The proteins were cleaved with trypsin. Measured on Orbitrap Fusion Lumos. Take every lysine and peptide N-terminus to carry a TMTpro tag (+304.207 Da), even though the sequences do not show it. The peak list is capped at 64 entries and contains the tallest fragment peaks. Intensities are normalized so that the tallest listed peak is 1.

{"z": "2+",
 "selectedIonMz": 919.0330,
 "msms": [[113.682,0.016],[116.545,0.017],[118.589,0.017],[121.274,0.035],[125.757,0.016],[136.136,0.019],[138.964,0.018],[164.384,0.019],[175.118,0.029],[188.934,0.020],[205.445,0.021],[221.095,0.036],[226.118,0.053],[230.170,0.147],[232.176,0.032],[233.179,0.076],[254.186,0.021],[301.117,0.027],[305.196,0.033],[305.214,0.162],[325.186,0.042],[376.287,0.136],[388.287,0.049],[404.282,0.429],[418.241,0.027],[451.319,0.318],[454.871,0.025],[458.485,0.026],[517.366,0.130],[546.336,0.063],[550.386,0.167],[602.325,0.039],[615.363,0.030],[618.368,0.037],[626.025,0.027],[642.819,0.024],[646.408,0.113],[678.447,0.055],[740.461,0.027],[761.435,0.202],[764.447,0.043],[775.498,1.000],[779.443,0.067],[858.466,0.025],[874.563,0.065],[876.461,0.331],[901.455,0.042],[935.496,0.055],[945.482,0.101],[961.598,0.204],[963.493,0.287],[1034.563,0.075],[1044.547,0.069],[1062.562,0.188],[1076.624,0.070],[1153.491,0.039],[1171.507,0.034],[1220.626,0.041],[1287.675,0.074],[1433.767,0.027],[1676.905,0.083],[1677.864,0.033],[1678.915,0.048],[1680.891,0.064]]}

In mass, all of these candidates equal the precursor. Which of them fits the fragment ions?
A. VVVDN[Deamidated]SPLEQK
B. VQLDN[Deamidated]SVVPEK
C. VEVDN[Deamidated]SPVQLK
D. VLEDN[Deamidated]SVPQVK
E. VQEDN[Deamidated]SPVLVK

The answer is D.

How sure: high
Interpreted peaks: 451.319 [y1], 550.386 [y2], 678.447 [y3], 775.498 [y4], 874.563 [y5], 961.598 [y6], 1076.624 [y7], 1433.767 [y10], 404.282 [b1], 517.366 [b2], 646.408 [b3], 761.435 [b4], 876.461 [b5], 963.493 [b6], 1062.562 [b7], 1287.675 [b9], 945.482 [b6-H2O], 1044.547 [b7-H2O], 376.287 [a1], 935.496 [a6], 1034.563 [a7], 226.118 [internal-PQ], 325.186 [internal-VPQ], 305.214 [intact tag]